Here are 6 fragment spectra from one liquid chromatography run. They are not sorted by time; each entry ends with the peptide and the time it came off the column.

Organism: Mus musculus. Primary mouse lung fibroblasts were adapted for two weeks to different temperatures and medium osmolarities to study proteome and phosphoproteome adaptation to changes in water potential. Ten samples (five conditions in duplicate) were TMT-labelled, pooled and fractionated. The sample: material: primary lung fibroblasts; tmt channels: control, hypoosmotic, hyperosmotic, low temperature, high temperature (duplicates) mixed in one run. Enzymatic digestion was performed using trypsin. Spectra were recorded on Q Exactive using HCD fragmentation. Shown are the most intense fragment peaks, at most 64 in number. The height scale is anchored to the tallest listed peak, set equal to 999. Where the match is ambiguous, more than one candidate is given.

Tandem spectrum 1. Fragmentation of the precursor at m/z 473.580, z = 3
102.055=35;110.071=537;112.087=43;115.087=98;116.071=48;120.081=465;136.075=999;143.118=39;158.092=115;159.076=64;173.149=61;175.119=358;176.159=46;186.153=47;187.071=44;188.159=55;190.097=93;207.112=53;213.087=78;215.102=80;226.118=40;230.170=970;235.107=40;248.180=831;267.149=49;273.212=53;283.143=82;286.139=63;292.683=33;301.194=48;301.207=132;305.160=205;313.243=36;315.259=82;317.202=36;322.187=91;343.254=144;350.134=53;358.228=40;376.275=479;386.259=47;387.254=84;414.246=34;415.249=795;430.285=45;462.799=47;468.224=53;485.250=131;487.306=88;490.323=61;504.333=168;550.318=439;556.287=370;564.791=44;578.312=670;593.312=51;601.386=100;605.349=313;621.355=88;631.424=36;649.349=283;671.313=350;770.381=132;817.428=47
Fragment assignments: R-NH3 immonium (112.087), F immonium (120.081), Y immonium (136.075), y(1)-NH3 (158.092), int DA-CO (159.076), y(1) (175.119), int DA (187.071), int YA-CO (207.112), int VD (215.102), whole tag (230.170), int YA (235.107), a(1) (273.212), int AVD (286.139), b(1) (301.207), y(2)-NH3 (305.160), y(2) (322.187), int DAY (350.134), a(2) (387.254), b(2) (415.249), y(3)-NH3 (468.224), y(3) (485.250), a(3) (550.318), y(4) (556.287), b(3) (578.312), a(4) (621.355), b(4) (649.349), y(5) (671.313), y(6) (770.381)
First choice: (tmt)-ANYAVDAYFR (confidence 0.99)
tR = 102.5 min

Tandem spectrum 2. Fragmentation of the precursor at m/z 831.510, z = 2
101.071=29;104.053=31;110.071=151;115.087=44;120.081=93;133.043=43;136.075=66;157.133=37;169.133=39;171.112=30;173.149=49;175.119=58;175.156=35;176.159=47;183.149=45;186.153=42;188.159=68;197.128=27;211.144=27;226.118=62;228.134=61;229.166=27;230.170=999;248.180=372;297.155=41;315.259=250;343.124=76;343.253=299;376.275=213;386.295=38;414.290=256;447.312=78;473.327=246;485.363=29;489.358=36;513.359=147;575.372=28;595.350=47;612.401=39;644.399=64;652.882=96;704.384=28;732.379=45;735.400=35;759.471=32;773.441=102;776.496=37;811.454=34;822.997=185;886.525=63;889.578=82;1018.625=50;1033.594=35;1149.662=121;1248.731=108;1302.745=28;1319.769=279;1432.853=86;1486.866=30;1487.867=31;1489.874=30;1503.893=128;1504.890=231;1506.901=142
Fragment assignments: M immonium (104.053), F immonium (120.081), int AV (171.112), whole tag (230.170), a(1) (315.259), b(1) (343.253), y(1) (376.275), a(2) (386.295), b(2) (414.290), y(2) (473.327), a(3) (485.363), b(3) (513.359), b(8) 2+ (595.350), y(3)-NH3 (612.401), b(4) (644.399), y(4)-NH3 (759.471), b(5) (773.441), y(4) (776.496), prec-NH3 2+ (822.997), b(6) (886.525), y(5) (889.578), y(6) (1018.625), b(7) (1033.594), y(7) (1149.662), y(8) (1248.731), y(9)-NH3 (1302.745), y(9) (1319.769)
First choice: (tmt)-IAVMELFRPK(tmt) (confidence 0.99)
tR = 142.3 min

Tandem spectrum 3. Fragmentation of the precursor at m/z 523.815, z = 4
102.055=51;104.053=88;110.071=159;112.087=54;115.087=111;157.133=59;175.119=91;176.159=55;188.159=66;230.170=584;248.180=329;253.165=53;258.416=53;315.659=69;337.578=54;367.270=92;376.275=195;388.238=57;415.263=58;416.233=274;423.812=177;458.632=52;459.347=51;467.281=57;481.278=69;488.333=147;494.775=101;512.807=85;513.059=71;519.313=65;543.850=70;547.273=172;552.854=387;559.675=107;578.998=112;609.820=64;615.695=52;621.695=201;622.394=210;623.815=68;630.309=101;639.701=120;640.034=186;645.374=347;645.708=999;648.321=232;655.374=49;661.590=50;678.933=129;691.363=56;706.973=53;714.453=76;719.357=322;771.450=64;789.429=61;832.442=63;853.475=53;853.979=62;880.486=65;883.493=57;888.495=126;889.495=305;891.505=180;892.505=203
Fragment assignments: E immonium (102.055), M immonium (104.053), R-NH3 immonium (112.087), whole tag (230.170), y(2) 2+ (367.270), y(1) (376.275), a(2) (388.238), b(2) (416.233), y(3) 2+ (423.812), y(7) 3+ (458.632), y(4) 2+ (488.333), b(7) 2+ (494.775), prec-H2O 4+ (519.313), y(5)-H2O 2+ (543.850), b(3) (547.273), y(5) 2+ (552.854), y(10) 3+ (559.675), y(6)-NH3 2+ (622.394), b(9) 2+ (623.815), b(4)-H2O (630.309), b(4) (648.321), y(7)-NH3 2+ (678.933), a(5) (691.363), y(8)-NH3 2+ (714.453), b(5) (719.357), b(6) (832.442)
First choice: (tmt)-GEMTALREELK(tmt)K(tmt) (confidence 0.99)
tR = 99.7 min

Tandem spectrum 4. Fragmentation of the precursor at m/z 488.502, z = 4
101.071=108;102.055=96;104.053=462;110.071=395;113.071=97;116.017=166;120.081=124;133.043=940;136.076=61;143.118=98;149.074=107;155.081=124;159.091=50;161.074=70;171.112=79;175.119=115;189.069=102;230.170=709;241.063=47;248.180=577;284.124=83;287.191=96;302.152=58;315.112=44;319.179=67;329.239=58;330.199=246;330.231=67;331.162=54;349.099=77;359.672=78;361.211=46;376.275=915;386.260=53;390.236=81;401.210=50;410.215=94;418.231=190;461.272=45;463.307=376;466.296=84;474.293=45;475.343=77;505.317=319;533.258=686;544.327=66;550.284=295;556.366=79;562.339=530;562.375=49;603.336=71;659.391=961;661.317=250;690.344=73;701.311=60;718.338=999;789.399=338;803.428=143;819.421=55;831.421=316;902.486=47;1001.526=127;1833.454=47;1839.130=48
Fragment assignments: Q immonium (101.071), E immonium (102.055), M immonium (104.053), C(cam) immonium (133.043), int GL-CO (143.118), int PG (155.081), int GM-CO (161.074), int GL (171.112), int GM (189.069), whole tag (230.170), int PGE (284.124), b(1) (287.191), int LGM (302.152), int C(cam)PG (315.112), y(4) 2+ (330.199), int GMC(cam) (349.099), y(1) (376.275), a(2) (390.236), y(5)-H2O 2+ (401.210), y(5) 2+ (410.215), b(2) (418.231), y(2) (505.317), b(3) (533.258), y(3)-H2O (544.327), y(3) (562.339), y(4) (659.391), b(4) (661.317), a(5) (690.344), b(5)-NH3 (701.311), b(5) (718.338), a(6) (803.428), y(5) (819.421), b(6) (831.421), b(8) (1001.526)
First choice: (tmt)-GMDQGLLGMC(cam)PGEK(tmt) (confidence 0.99)
tR = 112.9 min

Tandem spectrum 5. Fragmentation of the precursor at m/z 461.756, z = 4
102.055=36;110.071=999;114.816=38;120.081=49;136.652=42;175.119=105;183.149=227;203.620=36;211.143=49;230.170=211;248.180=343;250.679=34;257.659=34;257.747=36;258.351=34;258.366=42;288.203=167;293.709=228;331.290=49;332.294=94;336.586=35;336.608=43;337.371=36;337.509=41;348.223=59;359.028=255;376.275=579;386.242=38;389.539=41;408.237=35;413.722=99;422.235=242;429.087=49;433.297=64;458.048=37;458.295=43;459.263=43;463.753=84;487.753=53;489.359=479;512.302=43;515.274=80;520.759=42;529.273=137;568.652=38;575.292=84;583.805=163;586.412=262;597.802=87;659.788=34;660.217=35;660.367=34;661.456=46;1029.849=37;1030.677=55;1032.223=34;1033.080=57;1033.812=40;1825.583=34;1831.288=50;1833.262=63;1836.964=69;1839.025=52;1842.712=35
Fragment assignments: E immonium (102.055), H immonium (110.071), int PL-CO (183.149), int PL (211.143), whole tag (230.170), y(3) 2+ (293.709), y(1) (376.275), b(5)-NH3 2+ (413.722), b(5) 2+ (422.235), b(6) 2+ (487.753), y(2) (489.359), y(3) (586.412)
First choice: (tmt)-RRGEDMM(ox)HPLK(tmt) (confidence 0.90) / (tmt)-RRGEDM(ox)MHPLK(tmt) (confidence 0.05)
Same sequence; the site is what is uncertain.
tR = 54.4 min

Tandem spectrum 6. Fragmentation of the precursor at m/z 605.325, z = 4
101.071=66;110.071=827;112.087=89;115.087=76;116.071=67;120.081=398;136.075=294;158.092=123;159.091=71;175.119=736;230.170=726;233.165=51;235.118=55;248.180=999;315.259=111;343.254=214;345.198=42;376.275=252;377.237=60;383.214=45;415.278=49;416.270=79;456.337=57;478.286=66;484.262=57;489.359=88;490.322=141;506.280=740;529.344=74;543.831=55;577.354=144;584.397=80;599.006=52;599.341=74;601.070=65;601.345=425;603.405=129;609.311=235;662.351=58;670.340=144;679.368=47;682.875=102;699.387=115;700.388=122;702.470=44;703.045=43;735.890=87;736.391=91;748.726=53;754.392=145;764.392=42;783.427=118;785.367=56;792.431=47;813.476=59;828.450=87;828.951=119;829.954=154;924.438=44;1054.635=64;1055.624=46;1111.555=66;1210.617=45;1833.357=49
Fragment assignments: Q immonium (101.071), H immonium (110.071), R-NH3 immonium (112.087), Y immonium (136.075), y(1)-NH3 (158.092), W immonium (159.091), y(1) (175.119), whole tag (230.170), a(1) (315.259), b(1) (343.254), y(3) (383.214), b(3) 2+ (415.278), y(4) (484.262), b(5) 2+ (543.831), prec-NH3 4+ (601.070), b(6) 2+ (601.345), y(9) 2+ (609.311), y(5) (670.340), b(12) 3+ (679.368), b(7) 2+ (682.875), b(13) 3+ (703.045), b(14) 3+ (748.726), y(6) (785.367), y(7)-NH3 (924.438)
First choice: (tmt)-IK(tmt)EQEDYIRDWTAHR (confidence 0.99)
tR = 99.1 min